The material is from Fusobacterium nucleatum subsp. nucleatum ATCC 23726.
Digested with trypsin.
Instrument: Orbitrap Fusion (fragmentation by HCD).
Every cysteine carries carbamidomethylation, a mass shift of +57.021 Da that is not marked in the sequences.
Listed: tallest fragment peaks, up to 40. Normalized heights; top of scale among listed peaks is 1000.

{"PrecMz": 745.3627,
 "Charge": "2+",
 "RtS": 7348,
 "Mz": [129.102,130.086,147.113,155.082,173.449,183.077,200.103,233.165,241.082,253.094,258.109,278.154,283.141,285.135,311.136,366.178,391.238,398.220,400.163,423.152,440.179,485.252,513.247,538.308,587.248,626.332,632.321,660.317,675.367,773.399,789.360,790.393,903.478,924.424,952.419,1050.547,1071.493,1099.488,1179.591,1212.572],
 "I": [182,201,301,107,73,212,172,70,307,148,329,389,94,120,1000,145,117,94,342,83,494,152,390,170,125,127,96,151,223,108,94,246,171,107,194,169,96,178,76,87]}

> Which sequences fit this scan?
(-17.03)-QAQEFIDHFIMK
Conf.: confident
Not ruled out: none

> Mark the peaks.
129.102 is y1-H2O | 130.086 is y1-NH3 | 147.113 is y1 | 155.082 is a2 | 183.077 is b2 | 200.103 is int AQ | 253.094 is int DH | 258.109 is int QE | 278.154 is y2 | 283.141 is a3 | 285.135 is int HF | 311.136 is b3 | 366.178 is int IDH | 391.238 is y3 | 398.220 is int HFI | 400.163 is int DHF | 423.152 is b4-NH3 | 440.179 is b4 | 513.247 is int FIDH | 538.308 is y4 | 587.248 is b5 | 675.367 is y5 | 790.393 is y6 | 903.478 is y7 | 924.424 is a8 | 952.419 is b8 | 1050.547 is y8 | 1071.493 is a9 | 1099.488 is b9 | 1179.591 is y9 | 1212.572 is b10

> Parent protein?
Formate acetyltransferase (pflB, D5RDZ7), residues 288 to 299.

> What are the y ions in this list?
y1, y2, y3, y4, y5, y6, y7, y8 and y9.

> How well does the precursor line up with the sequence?
Since the calculated m/z is 745.3608, the error works out to +2.5 ppm.

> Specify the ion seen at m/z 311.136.
For m/z 311.136, the assignment is b3: the first 3 residues (QAQ), charge 1+.